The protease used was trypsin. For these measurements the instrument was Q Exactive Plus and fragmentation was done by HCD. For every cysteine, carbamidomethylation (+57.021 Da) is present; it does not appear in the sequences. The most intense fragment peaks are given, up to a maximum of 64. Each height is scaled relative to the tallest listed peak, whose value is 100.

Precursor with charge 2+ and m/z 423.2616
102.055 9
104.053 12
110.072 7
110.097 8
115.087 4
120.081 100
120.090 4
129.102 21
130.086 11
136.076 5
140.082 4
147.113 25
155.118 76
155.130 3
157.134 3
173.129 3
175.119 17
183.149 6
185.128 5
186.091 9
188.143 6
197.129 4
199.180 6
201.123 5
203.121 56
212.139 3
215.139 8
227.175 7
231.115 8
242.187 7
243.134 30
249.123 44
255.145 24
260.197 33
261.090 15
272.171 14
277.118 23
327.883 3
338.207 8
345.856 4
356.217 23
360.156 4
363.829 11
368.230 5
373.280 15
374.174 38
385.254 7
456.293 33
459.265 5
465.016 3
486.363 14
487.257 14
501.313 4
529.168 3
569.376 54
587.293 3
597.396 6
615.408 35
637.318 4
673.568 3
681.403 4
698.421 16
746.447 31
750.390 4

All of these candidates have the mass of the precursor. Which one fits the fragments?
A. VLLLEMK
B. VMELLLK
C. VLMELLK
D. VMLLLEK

B, which is VMELLLK.

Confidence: confident, 99%
Explained peaks:
- 102.06: imm. E
- 104.05: imm. M
- 129.10: y1-H2O
- 130.09: y1-NH3
- 147.11: y1
- 203.12: a2
- 231.12: b2
- 242.19: y2-H2O
- 260.20: y2
- 338.21: int(ELL-H2O)
- 356.22: int(ELL)
- 360.16: b3
- 373.28: y3
- 374.17: int(MEL)
- 486.36: y4
- 487.26: int(MELL)
- 597.40: y5-H2O
- 615.41: y5
- 681.40: b6-H2O
- 746.45: y6